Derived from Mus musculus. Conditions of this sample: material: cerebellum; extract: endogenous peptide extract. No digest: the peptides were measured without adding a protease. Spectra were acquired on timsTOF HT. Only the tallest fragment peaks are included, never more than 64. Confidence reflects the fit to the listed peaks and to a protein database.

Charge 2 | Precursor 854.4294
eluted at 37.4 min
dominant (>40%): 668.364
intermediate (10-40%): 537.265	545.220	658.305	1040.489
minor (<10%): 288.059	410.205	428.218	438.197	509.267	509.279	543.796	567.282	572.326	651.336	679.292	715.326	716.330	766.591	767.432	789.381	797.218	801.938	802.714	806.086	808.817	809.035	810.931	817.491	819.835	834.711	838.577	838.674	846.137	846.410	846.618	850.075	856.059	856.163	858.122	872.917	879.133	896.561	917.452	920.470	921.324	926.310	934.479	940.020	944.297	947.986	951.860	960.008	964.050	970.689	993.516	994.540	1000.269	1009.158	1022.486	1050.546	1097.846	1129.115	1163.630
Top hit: SVDQDLGPEVPPENVL, probability 90%
Molecular formula: C74H118N18O28
Calculated mass: 1706.8363 Da
Cleavages seen: 5 of 15
Protein: ProSAAS (Pcsk1n, Q9QXV0)
Protein positions: 219-234
Peak annotations: {"y6": 668.364, "y7": 767.432, "y10": 1050.546, "y11": 1163.630, "b5": 545.220, "b6": 658.305, "b7": 715.326, "b10": 1040.489, "y6-NH3": 651.336, "b10-H2O": 1022.486, "internal PPEN": 438.197, "internal PPENV": 537.265}